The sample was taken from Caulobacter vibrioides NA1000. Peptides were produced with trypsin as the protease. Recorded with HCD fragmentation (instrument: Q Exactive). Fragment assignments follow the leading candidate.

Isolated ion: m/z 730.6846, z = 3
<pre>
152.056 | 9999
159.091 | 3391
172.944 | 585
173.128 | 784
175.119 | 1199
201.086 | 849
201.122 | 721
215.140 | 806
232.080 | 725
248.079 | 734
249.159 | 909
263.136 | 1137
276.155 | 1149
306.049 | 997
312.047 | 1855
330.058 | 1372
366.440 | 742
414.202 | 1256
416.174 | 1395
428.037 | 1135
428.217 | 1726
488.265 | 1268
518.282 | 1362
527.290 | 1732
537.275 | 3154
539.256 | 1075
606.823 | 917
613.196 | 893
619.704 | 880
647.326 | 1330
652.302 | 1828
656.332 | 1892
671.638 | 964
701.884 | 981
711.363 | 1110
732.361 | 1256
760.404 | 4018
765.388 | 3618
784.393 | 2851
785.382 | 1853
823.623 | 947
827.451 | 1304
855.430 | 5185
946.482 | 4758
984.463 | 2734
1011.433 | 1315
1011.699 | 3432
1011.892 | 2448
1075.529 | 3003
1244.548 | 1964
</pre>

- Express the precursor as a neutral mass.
  The expression (m/z − 1.00728) × 3 evaluates to 2189.032 Da.

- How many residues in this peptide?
  Peptide length = 18 residues.

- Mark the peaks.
  Imm-W 159.091 | int AE 201.086 | y2 276.155 | b4 414.202 | b8++ 428.217 | y4 518.282 | b5 527.290 | y5 647.326 | b6 656.332 | y6 760.404 | b7 784.393 | b8 855.430 | y7 946.482 | b9 984.463 | y8 1075.529 | b11 1244.548

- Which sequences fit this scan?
  ARADLEQAEMEWLELEEK - confident, 99%

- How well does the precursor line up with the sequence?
  That is an error of +0.4 ppm, since the calculated m/z is 730.6843.

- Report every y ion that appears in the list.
  y2, y4, y5, y6, y7 and y8.

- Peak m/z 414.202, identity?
  The peak at m/z 414.202 is b4: the first 4 residues (ARAD), charge 1+.